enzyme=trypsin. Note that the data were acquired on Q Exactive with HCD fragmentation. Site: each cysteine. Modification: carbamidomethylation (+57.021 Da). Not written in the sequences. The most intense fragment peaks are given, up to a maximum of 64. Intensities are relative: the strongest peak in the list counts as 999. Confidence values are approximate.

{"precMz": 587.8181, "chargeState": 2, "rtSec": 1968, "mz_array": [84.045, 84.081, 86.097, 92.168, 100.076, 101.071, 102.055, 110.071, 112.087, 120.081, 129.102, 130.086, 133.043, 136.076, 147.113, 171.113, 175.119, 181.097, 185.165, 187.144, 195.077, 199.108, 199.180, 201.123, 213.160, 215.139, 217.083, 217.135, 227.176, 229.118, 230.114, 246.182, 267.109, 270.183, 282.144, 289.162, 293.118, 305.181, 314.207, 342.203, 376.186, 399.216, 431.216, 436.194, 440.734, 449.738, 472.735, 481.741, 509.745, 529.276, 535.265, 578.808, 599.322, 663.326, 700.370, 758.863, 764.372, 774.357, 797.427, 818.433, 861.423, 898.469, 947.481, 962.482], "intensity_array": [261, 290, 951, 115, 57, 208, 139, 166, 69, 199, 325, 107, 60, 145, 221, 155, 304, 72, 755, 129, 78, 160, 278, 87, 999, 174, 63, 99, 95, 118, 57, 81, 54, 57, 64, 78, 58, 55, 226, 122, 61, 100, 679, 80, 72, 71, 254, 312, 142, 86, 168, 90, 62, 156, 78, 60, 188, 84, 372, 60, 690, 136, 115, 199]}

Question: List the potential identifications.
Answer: VLTPTQVM[Oxidation]NR
How sure: very high
Other possibilities: n/a

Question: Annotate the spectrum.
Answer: 84.045 is imm Q-NH3, 86.097 is imm L/I, 101.071 is imm Q, 112.087 is imm R-NH3, 171.113 is internal-TP-CO, 175.119 is y1, 181.097 is internal-TP-H2O, 185.165 is a2, 187.144 is internal-LT-CO, 199.108 is internal-TP, 213.160 is b2, 215.139 is internal-LT, 230.114 is internal-TQ, 289.162 is y2, 314.207 is b3, 399.216 is y7-CH4SO^2, 431.216 is y7^2, 436.194 is y3, 449.738 is y8-CH4SO^2, 472.735 is y8-H2O^2, 481.741 is y8^2, 529.276 is y9-H2O^2, 535.265 is y4, 578.808 is p-H2O^2, 599.322 is y5-CH4SO, 663.326 is y5, 700.370 is y6-CH4SO, 764.372 is y6, 797.427 is y7-CH4SO, 861.423 is y7, 898.469 is y8-CH4SO, 962.482 is y8

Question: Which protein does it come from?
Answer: Phosphatidylethanolamine-binding protein 1 (Pebp1, P70296), residues 40 to 49.

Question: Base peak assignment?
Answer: Ion: b2. m/z: 213.160. Corresponds to the first 2 residues (VL), charge 1+.

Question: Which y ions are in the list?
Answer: y1, y2, y3, y4, y5, y6, y7 and y8.

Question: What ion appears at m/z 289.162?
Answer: m/z 289.162 is identified as y2, representing the last 2 residues (NR), charge 1+.